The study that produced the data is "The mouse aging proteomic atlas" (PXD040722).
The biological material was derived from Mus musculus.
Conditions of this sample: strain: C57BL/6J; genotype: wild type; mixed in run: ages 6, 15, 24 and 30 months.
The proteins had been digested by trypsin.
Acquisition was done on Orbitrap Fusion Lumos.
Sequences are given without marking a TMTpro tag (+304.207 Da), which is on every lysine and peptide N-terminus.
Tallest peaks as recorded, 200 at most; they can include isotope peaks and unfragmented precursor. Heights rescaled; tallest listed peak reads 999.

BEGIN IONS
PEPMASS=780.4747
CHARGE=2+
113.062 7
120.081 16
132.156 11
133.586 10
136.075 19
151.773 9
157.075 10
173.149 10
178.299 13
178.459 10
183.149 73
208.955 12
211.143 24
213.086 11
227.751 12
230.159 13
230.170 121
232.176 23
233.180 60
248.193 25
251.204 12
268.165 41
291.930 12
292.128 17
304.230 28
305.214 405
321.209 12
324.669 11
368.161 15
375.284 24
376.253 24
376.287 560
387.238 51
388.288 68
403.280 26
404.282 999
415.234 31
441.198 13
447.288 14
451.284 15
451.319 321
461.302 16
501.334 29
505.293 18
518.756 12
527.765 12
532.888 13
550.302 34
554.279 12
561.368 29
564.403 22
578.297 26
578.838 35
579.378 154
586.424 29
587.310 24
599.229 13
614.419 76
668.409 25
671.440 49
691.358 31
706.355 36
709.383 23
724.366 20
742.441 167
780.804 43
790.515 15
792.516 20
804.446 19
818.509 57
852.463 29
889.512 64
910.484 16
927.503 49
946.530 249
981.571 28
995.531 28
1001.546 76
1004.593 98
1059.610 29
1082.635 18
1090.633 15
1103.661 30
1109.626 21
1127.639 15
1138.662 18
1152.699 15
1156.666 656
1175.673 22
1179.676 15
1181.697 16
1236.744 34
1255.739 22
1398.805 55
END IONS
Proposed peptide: VPIGFYQK
Conf.: 0.99
Molecular formula: C63[13C]14H120N12[15N]4O17 | Precursor error: -1.3 ppm | Intensity explained: 73% | Bond coverage: 7 of 7 | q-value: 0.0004 | Protein's organism: Mus musculus | Observed mass: 1558.935 Da
Ions assigned:
- 404.282: b1
- 1156.666: y7
- 376.287: a1
- 305.214: whole tag
- 451.319: y1
- 946.530: y5
- 742.441: y3
- 579.378: y2
- 614.419: b3
- 183.149: int PI-CO
- 889.512: y4
- 818.509: b5
- 671.440: b4
- 268.165: int PIG
- 706.355: int PIGFYQ
- 578.838: y7(2+)
- 415.234: int PIGF
- 501.334: b2
- 561.368: y2-H2O
- 1059.610: y6
- 586.424: a3
- 981.571: b6
- 578.297: int PIGFY
- 211.143: int PI
- 1109.626: b7
- 136.075: imm(Y)
- 292.128: int YQ
- 120.081: imm(F)
- 368.161: int GFY
- 790.515: a5